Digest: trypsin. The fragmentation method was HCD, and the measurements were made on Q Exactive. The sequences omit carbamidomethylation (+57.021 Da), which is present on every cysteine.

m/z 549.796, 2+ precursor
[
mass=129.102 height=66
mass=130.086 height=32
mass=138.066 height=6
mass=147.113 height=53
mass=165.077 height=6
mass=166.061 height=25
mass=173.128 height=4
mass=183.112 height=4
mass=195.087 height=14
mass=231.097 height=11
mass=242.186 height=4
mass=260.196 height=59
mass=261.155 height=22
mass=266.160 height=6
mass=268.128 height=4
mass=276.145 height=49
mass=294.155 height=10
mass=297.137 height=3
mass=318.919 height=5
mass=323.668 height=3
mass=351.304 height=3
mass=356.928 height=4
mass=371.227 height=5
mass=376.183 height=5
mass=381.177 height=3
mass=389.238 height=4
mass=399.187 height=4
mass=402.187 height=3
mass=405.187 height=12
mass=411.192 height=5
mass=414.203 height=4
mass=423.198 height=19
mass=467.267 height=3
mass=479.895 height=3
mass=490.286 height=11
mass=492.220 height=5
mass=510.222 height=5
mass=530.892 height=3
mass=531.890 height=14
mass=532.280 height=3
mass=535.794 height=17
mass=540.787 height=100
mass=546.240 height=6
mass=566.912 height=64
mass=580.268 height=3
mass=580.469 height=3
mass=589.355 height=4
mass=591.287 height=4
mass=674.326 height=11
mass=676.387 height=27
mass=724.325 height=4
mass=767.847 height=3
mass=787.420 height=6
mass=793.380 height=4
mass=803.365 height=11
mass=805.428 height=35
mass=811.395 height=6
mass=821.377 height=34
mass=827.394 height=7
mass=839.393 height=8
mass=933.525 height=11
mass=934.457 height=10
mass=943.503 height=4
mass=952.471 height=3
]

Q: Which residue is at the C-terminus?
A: That is lysine (K).

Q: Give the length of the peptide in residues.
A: It has 9 residues.

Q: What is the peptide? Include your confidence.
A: [+27.9949]-HKESVTEIK
Match confidence: 0.90

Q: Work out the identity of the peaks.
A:
  540.787 p-H2O++
  129.102 y1-H2O+
  260.196 y2+
  147.113 y1+
  276.145 b2-H2O+
  805.428 y7+
  821.377 b7-H2O+
  130.086 y1-NH3+
  676.387 y6+
  166.061 b1+
  423.198 b3+
  405.187 b3-H2O+
  231.097 internal-TE
  490.286 y4+
  933.525 y8+
  934.457 b8-H2O+
  294.155 b2+
  839.393 b7+
  138.066 a1+
  811.395 a7+
  787.420 y7-H2O+
  266.160 a2+
  411.192 b7-H2O++
  371.227 y3-H2O+
  492.220 b4-H2O+
  589.355 y5+
  591.287 b5-H2O+
  242.186 y2-H2O+
  389.238 y3+
  467.267 y8++
  952.471 b8+

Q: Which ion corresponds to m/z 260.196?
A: You are looking at y2+ at m/z 260.196, which corresponds to the last 2 residues (IK), charge 1+.

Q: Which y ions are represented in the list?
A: y1, y2, y3, y4, y5, y6, y7 and y8.

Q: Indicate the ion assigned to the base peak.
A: Peak m/z 540.787 -> p-H2O++: the whole peptide after loss of water.